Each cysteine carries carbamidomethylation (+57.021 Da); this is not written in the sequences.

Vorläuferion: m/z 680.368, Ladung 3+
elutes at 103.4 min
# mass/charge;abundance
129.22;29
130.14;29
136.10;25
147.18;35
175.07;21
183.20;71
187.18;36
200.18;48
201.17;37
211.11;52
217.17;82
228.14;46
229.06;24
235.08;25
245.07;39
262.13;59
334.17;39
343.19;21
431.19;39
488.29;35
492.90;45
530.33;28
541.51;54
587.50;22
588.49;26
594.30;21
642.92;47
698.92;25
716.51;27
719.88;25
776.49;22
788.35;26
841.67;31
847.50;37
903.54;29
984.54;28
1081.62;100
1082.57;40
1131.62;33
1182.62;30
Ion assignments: 147.18 y1 +K, 262.13 y2 +D, 488.29 y4 +LL, 716.51 y6 +LD, 847.50 y7 +M, 984.54 y8 +H, 492.90 y8 2+, 1081.62 y9 +P, 541.51 y9 2+, 1182.62 y10 +T, 698.92 y12 2+ +TL, 841.67 y15 2+ +GEV, 642.92 y17 3+ +PF, 211.11 b2 +LP, 776.49 b14 2+, 130.14 y1-NH3, 183.20 a2, 245.07 y2-NH3 or y4 2+, 1082.57 y9 M+1
Candidate sequences:
1. LPFGEVTLTPHMLDLLDK | almost certain
Modified residues: none; Monoisotopic mass: 2038.0809 Da; Matched intensity: 54%; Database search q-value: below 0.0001; Organism: Mycolicibacterium smegmatis; Precursor neutral mass: 2038.082 Da; Order not fixed by the main ion series: G4-V6, T7-L8, L13-D14

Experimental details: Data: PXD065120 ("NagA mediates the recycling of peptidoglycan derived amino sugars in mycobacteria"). The sample was sourced from Mycolicibacterium smegmatis. Conditions of this sample: material: whole cells; medium: Middlebrook 7H9; time: mid-exponential phase (OD600 0.8); genotype: nagA deletion mutant. The digest was prepared with trypsin. Instrument used: Orbitrap Fusion. Fragments were measured at unit resolution, so match them within 0.5 m/z.